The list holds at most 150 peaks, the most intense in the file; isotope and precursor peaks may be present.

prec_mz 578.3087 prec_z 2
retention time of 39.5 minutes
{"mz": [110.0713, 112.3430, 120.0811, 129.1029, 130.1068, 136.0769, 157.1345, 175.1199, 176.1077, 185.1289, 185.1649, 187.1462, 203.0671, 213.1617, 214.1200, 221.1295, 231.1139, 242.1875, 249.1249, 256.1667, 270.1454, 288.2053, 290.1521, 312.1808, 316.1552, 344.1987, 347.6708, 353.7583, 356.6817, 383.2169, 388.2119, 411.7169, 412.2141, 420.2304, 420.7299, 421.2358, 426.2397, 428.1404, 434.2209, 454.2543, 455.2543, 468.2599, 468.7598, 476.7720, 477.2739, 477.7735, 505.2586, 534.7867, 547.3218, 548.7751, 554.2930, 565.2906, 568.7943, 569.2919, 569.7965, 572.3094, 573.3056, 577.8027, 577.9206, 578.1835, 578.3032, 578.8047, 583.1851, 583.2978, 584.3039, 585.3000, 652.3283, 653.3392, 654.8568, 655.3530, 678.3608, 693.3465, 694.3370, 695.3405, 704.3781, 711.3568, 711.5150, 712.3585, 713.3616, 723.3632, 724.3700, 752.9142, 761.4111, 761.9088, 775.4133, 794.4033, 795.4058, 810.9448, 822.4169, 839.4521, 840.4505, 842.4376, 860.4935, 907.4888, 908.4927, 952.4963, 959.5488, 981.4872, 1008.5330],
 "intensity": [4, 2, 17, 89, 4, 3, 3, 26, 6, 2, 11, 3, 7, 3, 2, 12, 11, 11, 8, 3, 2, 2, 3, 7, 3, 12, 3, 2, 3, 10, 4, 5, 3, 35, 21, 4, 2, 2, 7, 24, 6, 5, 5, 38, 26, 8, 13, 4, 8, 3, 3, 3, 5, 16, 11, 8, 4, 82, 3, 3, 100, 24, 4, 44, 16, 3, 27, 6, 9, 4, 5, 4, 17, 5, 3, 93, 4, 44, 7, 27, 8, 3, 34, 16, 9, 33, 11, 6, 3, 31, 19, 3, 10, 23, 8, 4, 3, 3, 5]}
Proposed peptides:
1) FTLAAFAAMGR, probability 0.99
Modified residues: none | Theoretical neutral mass: 1154.5906 Da | Explained intensity: 30% | Backbone bonds with an ion: 8 of 10 | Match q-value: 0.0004 | Measured neutral mass: 1154.603 Da | Stretches of unproven order: A8-G10
Annotated peaks:
y1	175.1199
y4	434.2209
y5	505.2586
y6	652.3283
y7	723.3632
y8	794.4033
y9	907.4888
y10	1008.5330
b2	249.1249
b10	981.4872
b2-18	231.1139
b3-18	344.1987
b7-18	704.3781
b8-18	775.4133
a2	221.1295
parent^2	578.3032
int(LAA)	256.1667
int(AAF)	290.1521
Imm-F	120.0811
parent^2 isotope	578.8047
y7 isotope	724.3700
y8 isotope	795.4058
y9 isotope	908.4927

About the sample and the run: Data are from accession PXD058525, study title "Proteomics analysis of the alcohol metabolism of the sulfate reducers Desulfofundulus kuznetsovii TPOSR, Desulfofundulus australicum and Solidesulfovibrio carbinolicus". Digestion protease: trypsin. Acquisition: HCD on Orbitrap Exploris 480.